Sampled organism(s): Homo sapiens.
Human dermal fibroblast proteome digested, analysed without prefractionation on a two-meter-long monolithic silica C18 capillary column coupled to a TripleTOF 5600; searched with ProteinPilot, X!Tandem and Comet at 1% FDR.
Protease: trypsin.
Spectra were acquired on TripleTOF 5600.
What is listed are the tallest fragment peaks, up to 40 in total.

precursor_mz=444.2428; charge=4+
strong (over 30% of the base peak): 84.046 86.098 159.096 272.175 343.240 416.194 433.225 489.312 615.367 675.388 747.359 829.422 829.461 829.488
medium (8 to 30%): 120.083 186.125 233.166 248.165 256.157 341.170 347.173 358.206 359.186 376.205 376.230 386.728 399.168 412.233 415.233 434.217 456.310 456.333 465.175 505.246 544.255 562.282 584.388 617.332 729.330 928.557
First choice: QFASQANVVGPWIQTK, 0.90
Molecular formula: C81H124N22O23
Precursor error: +11.9 ppm
Matched intensity: 50%
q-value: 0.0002
Precursor neutral mass: 1772.942 Da
Order not shown by the fragments: Q1-A3, S4-N7, I13-Q14, T15-K16
Peak identities:
y2+ +TK	248.165
y4+ +IQ	489.312
y5+ +W	675.388
y6++ +P	386.728
y7+ +G	829.461
y7++	415.233
b3+ +QFA	347.173
b7+	747.359
y3-H2O+	358.206
y3-NH3+	359.186
b4-H2O+	416.194
b5-H2O+	544.255
b7-H2O+	729.330
imm Q-NH3	84.046
imm L/I	86.098
imm F	120.083
imm W	159.096